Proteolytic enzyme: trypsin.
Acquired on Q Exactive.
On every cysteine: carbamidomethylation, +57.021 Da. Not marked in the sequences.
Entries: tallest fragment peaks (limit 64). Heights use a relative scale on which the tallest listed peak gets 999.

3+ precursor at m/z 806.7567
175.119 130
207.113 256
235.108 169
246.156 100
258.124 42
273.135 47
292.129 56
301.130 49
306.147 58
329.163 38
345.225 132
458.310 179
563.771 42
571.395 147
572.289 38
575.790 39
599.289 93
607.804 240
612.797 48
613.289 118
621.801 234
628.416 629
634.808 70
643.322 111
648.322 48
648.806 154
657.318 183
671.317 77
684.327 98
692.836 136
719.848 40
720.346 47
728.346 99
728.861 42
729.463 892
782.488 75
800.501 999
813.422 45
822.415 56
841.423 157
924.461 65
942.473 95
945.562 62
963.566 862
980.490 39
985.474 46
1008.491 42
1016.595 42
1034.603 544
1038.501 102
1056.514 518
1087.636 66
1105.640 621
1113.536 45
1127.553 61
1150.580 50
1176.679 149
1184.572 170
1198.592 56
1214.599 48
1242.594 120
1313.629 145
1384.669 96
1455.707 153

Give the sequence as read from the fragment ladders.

Precursor (3+) at m/z 806.7567: neutral mass 2417.248 Da.

y ladder as read from the C-terminus, with water plus a proton (19.018) as the base:
y1 175.119: +156.101 = R
y2 246.156: +71.037 = A
y3 345.225: +99.069 = V
y4 458.310: +113.085 = L/I
y5 571.395: +113.085 = L/I
y6 628.416: +57.021 = G
y7 729.463: +101.047 = T
y8 800.501: +71.038 = A
y9 963.566: +163.065 = Y
y10 1034.603: +71.037 = A
y11 1105.640: +71.037 = A
y12 1176.679: +71.039 = A
MH+ - last y ion: 1241.58 = an unassigned stretch

Reading the b ions from the N-terminus, with a proton (1.007) as the start:
b2 235.108: +234.101 = possibly A + Y, or F + S, or H + P
b3 292.129: +57.021 = G
b? 671.317: +379.188 = an unassigned stretch
b? 841.423: +170.106 = possibly A + V, or G + L/I
b? 942.473: +101.050 = T
b? 1056.514: +114.041 = N
b? 1242.594: +186.080 = W
b? 1313.629: +71.035 = A
b? 1384.669: +71.040 = A
b? 1455.707: +71.038 = A

Sequence with mass gaps: [234.101]G[379.188][170.106]TNWAAAYATGLLVAR. L = Leu or Ile.

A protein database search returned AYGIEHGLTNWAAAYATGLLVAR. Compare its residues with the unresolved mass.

234.101: AY, 234.100 by calculation
379.188: IEH, 379.186 by calculation
170.106: GL, 170.106 by calculation
Its calculated mass is 2417.249 Da, and the precursor gives 2417.248.

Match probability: 99%
Fragment ions: 175.119 y1, 207.113 a2, 235.108 b2, 246.156 y2, 258.124 internal-WA, 273.135 internal-NW-CO, 292.129 b3, 301.130 internal-NW, 306.147 internal-AAY, 329.163 internal-WAA, 345.225 y3, 458.310 y4, 571.395 y5, 612.797 b11-H2O^2+, 613.289 b11-NH3^2+, 621.801 b11^2+, 628.416 y6, 643.322 a6, 648.806 b12-NH3^2+, 657.318 b12^2+, 671.317 b6, 684.327 b13-NH3^2+, 692.836 b13^2+, 719.848 b14-NH3^2+, 720.346 b14-NH3^2+ 13C, 729.463 y7, 782.488 y8-H2O, 800.501 y8, 813.422 a8, 841.423 b8, 924.461 b9-H2O, 942.473 b9, 945.562 y9-H2O, 963.566 y9, 1016.595 y10-H2O, 1034.603 y10, 1038.501 b10-H2O, 1056.514 b10, 1087.636 y11-H2O, 1105.640 y11, 1176.679 y12, 1214.599 a11, 1242.594 b11, 1313.629 b12, 1384.669 b13, 1455.707 b14